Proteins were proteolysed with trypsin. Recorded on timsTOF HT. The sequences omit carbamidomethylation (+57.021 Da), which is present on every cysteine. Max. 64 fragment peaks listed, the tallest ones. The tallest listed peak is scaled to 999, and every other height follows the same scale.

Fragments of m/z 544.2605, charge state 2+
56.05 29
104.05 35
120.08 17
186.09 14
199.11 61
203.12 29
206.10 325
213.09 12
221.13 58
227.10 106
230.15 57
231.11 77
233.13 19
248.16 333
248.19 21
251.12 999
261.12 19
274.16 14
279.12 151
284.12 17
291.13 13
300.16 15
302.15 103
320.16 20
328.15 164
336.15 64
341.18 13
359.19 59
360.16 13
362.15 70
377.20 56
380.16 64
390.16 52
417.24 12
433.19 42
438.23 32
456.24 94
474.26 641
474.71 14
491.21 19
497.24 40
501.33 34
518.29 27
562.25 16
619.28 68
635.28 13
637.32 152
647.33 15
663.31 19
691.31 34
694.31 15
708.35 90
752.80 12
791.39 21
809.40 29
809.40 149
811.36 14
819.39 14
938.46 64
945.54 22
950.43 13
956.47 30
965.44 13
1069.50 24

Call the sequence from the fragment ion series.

The precursor m/z of 544.2605 at charge 2+ translates to a neutral mass of 1086.506 Da.

y ions: C-terminus first, starting mass water plus a proton (19.018):
y2 248.16: +229.14 = tentatively K + T, order unknown
y3 377.20: +129.04 = possibly E
y4 474.26: +97.06 = P
y5 637.32: +163.06 = Y
y6 708.35: +71.03 = A
y7 809.40: +101.05 = T
y8 956.47: +147.07 = F
From the last y ion to the intact peptide (MH+): 131.04 = M

The b series goes from the N-terminus, and its starting value is a proton (1.007):
b2 279.12: +278.11 = tentatively F + M, order unknown
b3 380.16: +101.04 = T

Result: MFTAYP<gap 129.04><gap 229.14>, incomplete where a mass is shown.

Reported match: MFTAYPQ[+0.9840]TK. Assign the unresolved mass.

Gap 129.04 -> Q[+0.9840] (129.043)
Gap 229.14 -> TK (229.143)
The whole peptide comes to 1086.506 Da, against 1086.506 measured.

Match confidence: 99%
Peak assignments:
248.16 → y_2
377.20 → y_3
474.26 → y_4
637.32 → y_5
708.35 → y_6
809.40 → y_7
956.47 → y_8
279.12 → b_2
380.16 → b_3
230.15 → y_2-H2O
359.19 → y_3-H2O
456.24 → y_4-H2O
791.39 → y_7-H2O
938.46 → y_8-H2O
362.15 → b_3-H2O
433.19 → b_4-H2O
251.12 → a_2
199.11 → int(PQ[+0.9840]-CO)
227.10 → int(PQ[+0.9840])
233.13 → int(YP-CO)
261.12 → int(YP)
302.15 → int(FTA-H2O)
320.16 → int(FTA)
328.15 → int(PQ[+0.9840]T)
336.15 → int(TAY)
390.16 → int(YPQ[+0.9840])
491.21 → int(YPQ[+0.9840]T)
104.05 → immonium M
120.08 → immonium F